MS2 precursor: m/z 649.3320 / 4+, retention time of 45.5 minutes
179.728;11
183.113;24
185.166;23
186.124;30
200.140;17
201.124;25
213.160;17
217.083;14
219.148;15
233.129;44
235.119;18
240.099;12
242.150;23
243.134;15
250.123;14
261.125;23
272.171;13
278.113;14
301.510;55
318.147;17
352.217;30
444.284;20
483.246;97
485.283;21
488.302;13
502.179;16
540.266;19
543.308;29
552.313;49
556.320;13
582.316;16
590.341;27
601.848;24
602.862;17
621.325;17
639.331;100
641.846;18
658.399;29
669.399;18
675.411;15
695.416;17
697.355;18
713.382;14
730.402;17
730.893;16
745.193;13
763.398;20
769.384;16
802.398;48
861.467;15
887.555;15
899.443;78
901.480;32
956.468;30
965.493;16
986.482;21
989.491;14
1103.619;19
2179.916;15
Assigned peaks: 242.150 b2, 318.147 int(PYG), 444.284 b8^2, 483.246 y5, 543.308 b10-18^2, 552.313 b10^2, 582.316 y6, 601.848 b11^2, 639.331 y7, 730.893 b14-17^2, 802.398 y8, 887.555 b8, 899.443 y9, 986.482 y10, 1103.619 b10
Best match: (cam)-ALKPHLLGSEVMGSMSPYGVGGGHR, doubtful; or ALK(cam)PHLLGSEVMGSMSPYGVGGGHR, doubtful

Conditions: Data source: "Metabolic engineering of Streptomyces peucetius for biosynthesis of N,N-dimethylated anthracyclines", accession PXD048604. Sample organism: Streptomyces peucetius subsp. caesius. The digest was prepared with trypsin. Acquisition details: instrument Q Exactive HF, fragmentation HCD.